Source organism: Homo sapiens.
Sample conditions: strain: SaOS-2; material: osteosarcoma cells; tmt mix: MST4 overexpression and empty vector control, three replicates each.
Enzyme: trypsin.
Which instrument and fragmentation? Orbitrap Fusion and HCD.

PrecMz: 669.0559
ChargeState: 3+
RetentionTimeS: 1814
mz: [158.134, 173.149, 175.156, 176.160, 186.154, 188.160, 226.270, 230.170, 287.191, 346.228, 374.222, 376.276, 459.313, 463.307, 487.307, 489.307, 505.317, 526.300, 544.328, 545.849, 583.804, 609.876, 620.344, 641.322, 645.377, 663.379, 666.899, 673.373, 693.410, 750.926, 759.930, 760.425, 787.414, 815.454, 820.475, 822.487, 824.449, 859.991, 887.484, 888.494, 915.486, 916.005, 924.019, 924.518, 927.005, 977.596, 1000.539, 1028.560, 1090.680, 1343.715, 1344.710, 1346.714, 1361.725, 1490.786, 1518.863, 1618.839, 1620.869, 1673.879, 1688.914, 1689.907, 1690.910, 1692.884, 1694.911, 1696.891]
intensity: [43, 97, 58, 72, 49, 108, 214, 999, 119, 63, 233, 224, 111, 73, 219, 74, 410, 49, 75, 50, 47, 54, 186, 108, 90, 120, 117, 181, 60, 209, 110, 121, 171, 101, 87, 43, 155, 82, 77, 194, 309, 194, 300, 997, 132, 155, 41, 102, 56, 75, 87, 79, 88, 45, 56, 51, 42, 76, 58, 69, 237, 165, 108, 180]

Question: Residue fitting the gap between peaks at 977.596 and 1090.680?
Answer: The gap comes to 113.084. The residue that fits is leucine or isoleucine (L/I), residue mass 113.084.

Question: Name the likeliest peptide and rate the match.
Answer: [+229.1629]-GSIGENQIK[+229.1629]DEK[+229.1629] - firm

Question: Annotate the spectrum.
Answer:
ion	m/z
y(1)	376.28
y(2)	505.32
y(3)	620.34
y(4)	977.60
y(4)^2	489.31
y(5)	1090.68
y(5)^2	545.85
y(6)^2	609.88
y(7)^2	666.90
y(9)	1518.86
y(9)^2	759.93
y(11)^2	859.99
b(1)	287.19
b(2)	374.22
b(3)	487.31
b(4)	544.33
b(5)	673.37
b(6)	787.41
b(7)	915.49
b(8)	1028.56
b(9)^2	693.41
b(10)^2	750.93
b(11)^2	815.45
a(2)	346.23
a(3)	459.31
a(5)	645.38
a(7)	887.48
precursor-NH3^3	663.38
whole tag	230.17
y(9)^2+i	760.43

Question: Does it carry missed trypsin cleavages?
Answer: Uncut after K9; total 1.

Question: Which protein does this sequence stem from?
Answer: Isoform 4 of Caldesmon (CALD1, Q05682-4), residues 201 to 212.